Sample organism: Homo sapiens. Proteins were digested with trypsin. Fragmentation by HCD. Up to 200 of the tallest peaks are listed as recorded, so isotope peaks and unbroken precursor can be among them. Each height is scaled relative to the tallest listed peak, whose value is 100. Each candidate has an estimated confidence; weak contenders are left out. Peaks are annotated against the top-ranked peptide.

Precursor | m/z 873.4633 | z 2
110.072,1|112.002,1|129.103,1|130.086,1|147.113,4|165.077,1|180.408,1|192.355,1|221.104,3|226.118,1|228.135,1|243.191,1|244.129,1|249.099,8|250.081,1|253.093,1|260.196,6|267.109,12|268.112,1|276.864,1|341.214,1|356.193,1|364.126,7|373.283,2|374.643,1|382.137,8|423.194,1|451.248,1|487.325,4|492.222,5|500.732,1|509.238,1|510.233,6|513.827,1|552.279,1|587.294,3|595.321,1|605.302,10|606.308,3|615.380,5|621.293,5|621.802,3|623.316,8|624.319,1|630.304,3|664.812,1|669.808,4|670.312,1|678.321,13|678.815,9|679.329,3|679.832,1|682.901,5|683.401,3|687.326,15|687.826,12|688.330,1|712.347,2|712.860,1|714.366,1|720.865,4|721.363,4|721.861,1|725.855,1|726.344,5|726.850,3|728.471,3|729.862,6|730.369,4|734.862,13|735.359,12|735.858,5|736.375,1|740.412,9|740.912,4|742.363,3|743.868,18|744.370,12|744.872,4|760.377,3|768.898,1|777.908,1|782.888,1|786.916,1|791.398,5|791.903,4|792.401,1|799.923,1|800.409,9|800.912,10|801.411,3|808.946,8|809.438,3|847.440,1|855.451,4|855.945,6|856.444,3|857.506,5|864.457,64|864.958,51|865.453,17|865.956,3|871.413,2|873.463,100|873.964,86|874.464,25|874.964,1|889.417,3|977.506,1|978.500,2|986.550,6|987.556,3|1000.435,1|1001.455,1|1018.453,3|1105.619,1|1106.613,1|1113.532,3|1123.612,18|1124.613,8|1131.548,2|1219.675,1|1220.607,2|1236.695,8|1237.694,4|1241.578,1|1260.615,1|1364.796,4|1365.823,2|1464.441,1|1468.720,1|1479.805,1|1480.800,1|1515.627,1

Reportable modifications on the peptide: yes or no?
Modifications to report: none.

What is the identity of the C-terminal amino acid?
Lysine, written K.

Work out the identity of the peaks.
y1 147.113, y2 260.196, y3 373.283, y4 487.325, y5 615.380, y6 728.471, y7 857.506, y8 986.550, y9 1123.612, y10 1236.695, y11 1364.796, y11²⁺ 682.901, y12 1479.805, y12²⁺ 740.412, y13²⁺ 808.946, b2 267.109, b3 382.137, b4 510.233, b5 623.316, b6 760.377, b7 889.417, b8 1018.453, b9 1131.548, b10²⁺ 630.304, b11²⁺ 687.326, b12²⁺ 743.868, b13²⁺ 800.409, y1-H2O 129.103, y1-NH3 130.086, y10-NH3 1219.675, b2-H2O 249.099, b3-H2O 364.126, b4-H2O 492.222, b5-H2O 605.302, b6-H2O 742.363, b7-H2O 871.413, b8-H2O 1000.435, b8-H2O²⁺ 500.732, b9-H2O 1113.532, b10-H2O 1241.578, b10-H2O²⁺ 621.293, b11-H2O²⁺ 678.321, b12-H2O 1468.720, b12-H2O²⁺ 734.862, b13-H2O²⁺ 791.398, a5 595.321, parent-H2O²⁺ 864.457, parent²⁺ 873.463, internal NL 228.135, internal DK 244.129, internal HD 253.093, internal IQN 356.193, internal LHEE 509.238, H immonium 110.072, b2 M+1 268.112, b5-H2O M+1 606.308, b5 M+1 624.319, y11²⁺ M+1 683.401, b11²⁺ M+1 687.826, b11²⁺ M+2 688.330, b12-H2O²⁺ M+1 735.359, b12-H2O²⁺ M+2 735.858, y12²⁺ M+1 740.912, b12²⁺ M+1 744.370, b12²⁺ M+2 744.872, b13-H2O²⁺ M+1 791.903, b13-H2O²⁺ M+2 792.401, b13²⁺ M+1 800.912, b13²⁺ M+2 801.411, parent-H2O²⁺ M+1 864.958, parent-H2O²⁺ M+2 865.453, parent-H2O²⁺ M+3 865.956, parent²⁺ M+1 873.964, parent²⁺ M+2 874.464, parent²⁺ M+3 874.964, y8 M+1 987.556, y9 M+1 1124.613, y10 M+1 1237.694, y12 M+1 1480.800

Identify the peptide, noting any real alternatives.
EHDKLHEEIQNLIK
Confidence: 99%

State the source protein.
Telomeric repeat-binding factor 1 (TERF1, P54274), residues 164 to 177.

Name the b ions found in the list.
b2, b3, b4, b5, b6, b7, b8, b9, b10, b11, b12 and b13.

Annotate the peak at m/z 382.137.
m/z 382.137 corresponds to b3, i.e. the first 3 residues (EHD), charge 1+.